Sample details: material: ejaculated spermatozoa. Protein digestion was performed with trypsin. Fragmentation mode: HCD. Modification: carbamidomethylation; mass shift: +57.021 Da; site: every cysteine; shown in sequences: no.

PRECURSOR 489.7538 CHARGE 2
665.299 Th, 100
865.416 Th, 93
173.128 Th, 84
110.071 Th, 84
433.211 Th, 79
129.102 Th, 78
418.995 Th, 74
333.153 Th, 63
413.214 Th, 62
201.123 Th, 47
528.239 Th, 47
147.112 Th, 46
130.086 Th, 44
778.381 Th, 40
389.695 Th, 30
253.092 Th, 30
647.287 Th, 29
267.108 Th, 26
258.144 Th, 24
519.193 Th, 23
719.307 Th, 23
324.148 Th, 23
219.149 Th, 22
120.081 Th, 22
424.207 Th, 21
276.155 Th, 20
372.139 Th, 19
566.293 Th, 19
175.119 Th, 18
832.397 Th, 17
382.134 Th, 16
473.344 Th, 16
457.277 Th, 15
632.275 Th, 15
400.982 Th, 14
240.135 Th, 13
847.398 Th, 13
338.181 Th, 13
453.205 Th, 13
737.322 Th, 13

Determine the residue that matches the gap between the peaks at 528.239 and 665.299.
Subtraction gives 137.060, which matches the residue mass of histidine (H) (137.059).

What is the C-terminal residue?
K, lysine.

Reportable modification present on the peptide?
Modifications to report: none.

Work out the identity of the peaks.
y1 147.11, y2 276.16, y3 413.21, y4 528.24, y5 665.30, y5^2 333.15, y6 778.38, y6^2 389.70, y7 865.42, y7^2 433.21, b2 201.12, b5 566.29, b7 832.40, y1-H2O 129.10, y1-NH3 130.09, y2-H2O 258.14, y5-H2O 647.29, y5-H2O^2 324.15, y7-H2O 847.40, y7-H2O^2 424.21, a2 173.13, HD internal 253.09, HE internal 267.11, SIH internal 338.18, DHE internal 382.13, SIHD internal 453.21, HDHE internal 519.19, Imm-H 110.07

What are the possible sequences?
ISIHDHEK
Confidence: secure, 99%

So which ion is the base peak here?
The signal at m/z 665.299 is annotated y5: the last 5 residues (HDHEK), charge 1+.

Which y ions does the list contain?
y1, y2, y3, y4, y5, y6 and y7.

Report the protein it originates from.
Golgi-associated RAB2 interactor protein 3 (GARIN3, Q8TC56), residues 130 to 137.

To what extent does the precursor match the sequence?
m/z calculated: 489.7538. Resulting error: 0.0 ppm.